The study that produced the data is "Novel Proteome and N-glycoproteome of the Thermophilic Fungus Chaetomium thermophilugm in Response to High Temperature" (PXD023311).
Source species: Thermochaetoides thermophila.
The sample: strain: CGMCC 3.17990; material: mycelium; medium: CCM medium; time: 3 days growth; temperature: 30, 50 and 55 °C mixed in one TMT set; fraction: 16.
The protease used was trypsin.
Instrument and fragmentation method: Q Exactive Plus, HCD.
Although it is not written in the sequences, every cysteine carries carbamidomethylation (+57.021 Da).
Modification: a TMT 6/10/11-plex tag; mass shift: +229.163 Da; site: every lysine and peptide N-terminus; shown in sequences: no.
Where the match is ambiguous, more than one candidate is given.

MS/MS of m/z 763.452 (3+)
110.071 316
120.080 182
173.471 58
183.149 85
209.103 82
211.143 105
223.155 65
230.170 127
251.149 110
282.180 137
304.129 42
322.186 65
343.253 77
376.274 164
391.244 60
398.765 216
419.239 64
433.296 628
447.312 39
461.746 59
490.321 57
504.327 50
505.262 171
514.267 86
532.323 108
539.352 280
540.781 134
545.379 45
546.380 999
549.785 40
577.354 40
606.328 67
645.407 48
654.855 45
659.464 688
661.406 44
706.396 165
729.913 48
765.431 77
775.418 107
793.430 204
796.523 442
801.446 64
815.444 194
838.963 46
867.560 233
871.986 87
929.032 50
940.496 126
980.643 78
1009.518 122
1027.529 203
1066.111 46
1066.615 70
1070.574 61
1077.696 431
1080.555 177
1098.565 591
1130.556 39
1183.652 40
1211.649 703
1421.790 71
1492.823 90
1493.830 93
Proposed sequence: LFSESFSALPLAHLIGK - 0.99
Modified residues: only the fixed ones
Calculated monoisotopic mass: 2287.3346 Da
Intensity explained: 87%
Cleavages seen: 16 of 16
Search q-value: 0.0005
Stretches of unproven order: none
Labelled peaks:
  376.274 y1
  433.296 y2
  546.380 y3
  659.464 y4
  796.523 y5
  398.765 y5++
  867.560 y6
  980.643 y7
  1077.696 y8
  539.352 y8++
  343.253 b1
  490.321 b2
  577.354 b3
  706.396 b4
  793.430 b5
  940.496 b6
  1027.529 b7
  1098.565 b8
  1211.649 b9
  1421.790 b11
  1492.823 b12
  815.444 b13++
  871.986 b14++
  775.418 b5-H2O
  1009.518 b7-H2O
  1080.555 b8-H2O
  765.431 a5
  1070.574 a8
  1183.652 a9
  183.149 int. LP-CO
  209.103 int. AH
  211.143 int. LP
  223.155 int. HL-CO
  251.149 int. HL
  282.180 int. ALP
  322.186 int. LAH
  419.239 int. PLAH
  532.323 int. PLAHL
  645.407 int. PLAHLI
  110.071 imm H
  120.080 imm F
  230.170 whole tag
  1493.830 b12 isotope